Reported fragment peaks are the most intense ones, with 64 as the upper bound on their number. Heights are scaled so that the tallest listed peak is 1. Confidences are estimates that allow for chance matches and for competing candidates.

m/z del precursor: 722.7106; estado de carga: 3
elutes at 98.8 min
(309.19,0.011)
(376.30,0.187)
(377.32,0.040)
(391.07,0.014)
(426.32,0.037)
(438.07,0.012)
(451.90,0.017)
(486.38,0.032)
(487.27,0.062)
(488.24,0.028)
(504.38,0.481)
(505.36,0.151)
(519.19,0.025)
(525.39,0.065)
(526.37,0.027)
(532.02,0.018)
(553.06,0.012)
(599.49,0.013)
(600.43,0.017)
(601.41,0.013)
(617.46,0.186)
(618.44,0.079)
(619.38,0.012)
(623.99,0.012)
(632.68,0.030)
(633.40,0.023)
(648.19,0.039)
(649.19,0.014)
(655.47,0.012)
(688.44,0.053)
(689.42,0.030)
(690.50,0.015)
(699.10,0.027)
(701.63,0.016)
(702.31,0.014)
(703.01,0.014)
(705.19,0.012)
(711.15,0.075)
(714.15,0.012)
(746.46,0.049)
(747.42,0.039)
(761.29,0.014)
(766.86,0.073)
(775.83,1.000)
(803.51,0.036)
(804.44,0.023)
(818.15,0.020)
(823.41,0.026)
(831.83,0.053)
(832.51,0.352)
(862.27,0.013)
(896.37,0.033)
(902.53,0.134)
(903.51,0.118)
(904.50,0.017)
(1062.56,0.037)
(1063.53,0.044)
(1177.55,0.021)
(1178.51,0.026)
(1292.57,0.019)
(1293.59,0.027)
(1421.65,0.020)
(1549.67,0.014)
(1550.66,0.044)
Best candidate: (tmt)-PVVYDVC(cam)DDQEIQK(tmt), 99%
Elemental formula: C89[13C]8H154N20[15N]2O31S | Backbone bonds with an ion: 11 of 13 | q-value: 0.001 | Protein: Nesprin-2 (SYNE2, Q8WXH0) | Position in protein: 6048-6061 | Stretches of unproven order: P1-V2, D9-Q10
Marked peaks:
* 376.30 = y1
* 504.38 = y2
* 617.46 = y3
* 746.46 = y4
* 632.68 = y8^2+
* 426.32 = b2
* 525.39 = b3
* 688.44 = b4
* 803.51 = b5
* 902.53 = b6
* 1062.56 = b7
* 1177.55 = b8
* 711.15 = b10^2+
* 775.83 = b11^2+
* 831.83 = b12^2+
* 486.38 = y2-H2O
* 487.27 = y2-NH3
* 377.32 = y1 iso1
* 488.24 = y2-NH3 iso1
* 505.36 = y2 iso1
* 526.37 = b3 iso1
* 618.44 = y3 iso1
* 689.42 = b4 iso1
* 804.44 = b5 iso1

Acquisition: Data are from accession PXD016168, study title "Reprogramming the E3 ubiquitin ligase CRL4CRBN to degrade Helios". Biological source: Homo sapiens. The sample: run type: fraction series; strain: Jurkat; material: cells; health: T-cell acute lymphoblastic leukemia cell line; time: 4 hours; tmt channels: vehicle (DMSO) x3, ALV1 1 µM, ALV2 1 µM; fraction: 1. The proteins had been digested by trypsin. Data were collected with CID fragmentation on Orbitrap Fusion Lumos. Low-resolution MS/MS; allow 0.5 m/z on fragment masses.